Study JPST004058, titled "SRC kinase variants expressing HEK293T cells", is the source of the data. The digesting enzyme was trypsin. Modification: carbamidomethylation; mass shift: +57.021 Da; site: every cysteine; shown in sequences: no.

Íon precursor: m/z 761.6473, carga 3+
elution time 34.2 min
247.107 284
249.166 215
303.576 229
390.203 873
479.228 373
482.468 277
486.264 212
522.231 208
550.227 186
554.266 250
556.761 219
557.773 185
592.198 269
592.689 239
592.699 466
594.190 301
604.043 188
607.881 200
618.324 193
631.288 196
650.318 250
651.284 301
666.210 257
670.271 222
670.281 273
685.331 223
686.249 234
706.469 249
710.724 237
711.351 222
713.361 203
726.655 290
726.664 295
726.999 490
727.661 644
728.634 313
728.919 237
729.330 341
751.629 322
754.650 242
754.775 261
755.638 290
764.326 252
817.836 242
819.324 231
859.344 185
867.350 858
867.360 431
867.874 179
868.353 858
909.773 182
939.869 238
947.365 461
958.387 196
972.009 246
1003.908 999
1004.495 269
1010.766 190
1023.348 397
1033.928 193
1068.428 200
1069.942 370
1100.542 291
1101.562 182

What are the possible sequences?
1) FELCPKPDLCEY[+79.9663]GDACTK: 99%

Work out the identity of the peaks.
y16^2 (1003.908), b3 (390.203), y14^2 (867.350), y15^2 (947.365), y8 (1023.348), y4 (479.228), b9 (1100.542), precursor-18^3 (755.638), y9^2 (592.198), y12^2 (754.775), int. PKPDLC (711.351), y17^2 (1068.428)

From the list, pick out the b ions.
b3 and b9.

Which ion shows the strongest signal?
m/z 1003.908 represents y16^2, namely the last 16 residues (LCPKPDLCEYGDACTK), charge 2+.

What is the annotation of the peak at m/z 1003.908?
m/z 1003.908 is labelled y16^2, which refers to the last 16 residues (LCPKPDLCEYGDACTK), charge 2+.